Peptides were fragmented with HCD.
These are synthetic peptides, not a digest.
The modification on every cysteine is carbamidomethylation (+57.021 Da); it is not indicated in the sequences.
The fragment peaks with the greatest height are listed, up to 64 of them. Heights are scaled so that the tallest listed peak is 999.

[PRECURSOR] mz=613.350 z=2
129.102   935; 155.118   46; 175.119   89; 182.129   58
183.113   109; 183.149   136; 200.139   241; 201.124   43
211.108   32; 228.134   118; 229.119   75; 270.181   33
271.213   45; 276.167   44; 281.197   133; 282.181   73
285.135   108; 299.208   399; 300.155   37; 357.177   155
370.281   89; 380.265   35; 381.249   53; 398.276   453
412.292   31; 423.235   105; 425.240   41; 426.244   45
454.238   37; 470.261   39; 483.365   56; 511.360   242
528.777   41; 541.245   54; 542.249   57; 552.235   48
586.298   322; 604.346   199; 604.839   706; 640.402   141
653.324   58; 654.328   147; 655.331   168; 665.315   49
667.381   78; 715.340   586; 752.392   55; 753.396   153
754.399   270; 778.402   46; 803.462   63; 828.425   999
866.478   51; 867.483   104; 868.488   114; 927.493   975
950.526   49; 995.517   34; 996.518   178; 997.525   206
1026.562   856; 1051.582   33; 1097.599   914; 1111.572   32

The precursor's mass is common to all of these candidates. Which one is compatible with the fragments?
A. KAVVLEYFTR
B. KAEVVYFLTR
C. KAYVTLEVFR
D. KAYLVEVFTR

Answer: A
Compare the matched b and y ions: 17 for A, 7 for B, 5 for C and 9 for D.

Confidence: 0.99
Ions assigned:
m/z 175.119: y1
m/z 276.167: y2
m/z 423.235: y3
m/z 586.298: y4
m/z 715.340: y5
m/z 828.425: y6
m/z 927.493: y7
m/z 1026.562: y8
m/z 1097.599: y9
m/z 200.139: b2
m/z 299.208: b3
m/z 398.276: b4
m/z 511.360: b5
m/z 640.402: b6
m/z 803.462: b7
m/z 950.526: b8
m/z 1051.582: b9
m/z 182.129: b2-H2O
m/z 183.113: b2-NH3
m/z 281.197: b3-H2O
m/z 282.181: b3-NH3
m/z 380.265: b4-H2O
m/z 381.249: b4-NH3
m/z 271.213: a3
m/z 370.281: a4
m/z 483.365: a5
m/z 604.346: parent-H2O 2+
m/z 604.839: parent-NH3 2+
m/z 270.181: internal-AVV